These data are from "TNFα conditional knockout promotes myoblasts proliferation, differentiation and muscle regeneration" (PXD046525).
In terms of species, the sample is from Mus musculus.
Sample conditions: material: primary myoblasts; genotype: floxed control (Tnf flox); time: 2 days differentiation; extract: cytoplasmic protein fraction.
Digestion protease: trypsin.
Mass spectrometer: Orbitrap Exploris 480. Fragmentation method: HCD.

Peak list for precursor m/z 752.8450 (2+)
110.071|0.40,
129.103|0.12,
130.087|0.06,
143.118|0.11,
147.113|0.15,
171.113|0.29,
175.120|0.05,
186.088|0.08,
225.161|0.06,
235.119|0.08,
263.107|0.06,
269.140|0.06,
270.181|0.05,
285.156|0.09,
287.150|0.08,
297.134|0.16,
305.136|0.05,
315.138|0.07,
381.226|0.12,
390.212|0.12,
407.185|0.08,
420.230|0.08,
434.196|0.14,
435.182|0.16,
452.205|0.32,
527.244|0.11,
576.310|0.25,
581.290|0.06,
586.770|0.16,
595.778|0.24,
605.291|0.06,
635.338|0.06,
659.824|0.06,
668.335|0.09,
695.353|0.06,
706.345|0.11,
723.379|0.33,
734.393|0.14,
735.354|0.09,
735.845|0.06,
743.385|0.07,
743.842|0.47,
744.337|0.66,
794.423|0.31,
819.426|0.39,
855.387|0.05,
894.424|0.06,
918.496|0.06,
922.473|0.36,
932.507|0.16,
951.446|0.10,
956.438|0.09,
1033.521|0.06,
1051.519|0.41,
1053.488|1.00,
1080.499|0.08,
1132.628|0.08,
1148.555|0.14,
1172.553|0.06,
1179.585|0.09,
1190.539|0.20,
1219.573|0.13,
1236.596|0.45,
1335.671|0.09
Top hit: QWHPTC[Carbamidomethyl]FQC[Carbamidomethyl]IK
Confidence: secure
Modifications: carbamidomethylation on C6 and carbamidomethylation on C9
Calculated mass: 1503.6751 Da
Precursor error: +0.2 ppm
Explained intensity: 46%
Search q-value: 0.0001
Protein match: LIM and cysteine-rich domains protein 1 (Lmcd1, Q8VEE1)
Location: 267-277
Order taken from the database: Q1-W2, F7-Q8, C9-I10
Matched peaks: 110.071 Imm-H; 129.103 y1-H2O; 130.087 y1-NH3; 147.113 y1; 235.119 int. HP; 287.150 a2; 297.134 b2-H2O; 420.230 y3; 434.196 b3-H2O; 435.182 b3-NH3; 452.205 b3; 527.244 y8²⁺; 586.770 y9-H2O²⁺; 595.778 y9²⁺; 695.353 y5; 743.842 p-H2O²⁺; 744.337 p-NH3²⁺; 855.387 y6; 956.438 y7; 1053.488 y8; 1172.553 y9-H2O; 1190.539 y9
Looks chimeric with: VAVGQEQAFSVNTR/2 at m/z 753.38, with 171.113 b2; 175.120 y1; 270.181 b3; 390.212 y3; 576.310 y5; 723.379 y6; 922.473 y8; 1051.519 y9; 1179.585 y10; 1236.596 y11; 1335.671 y12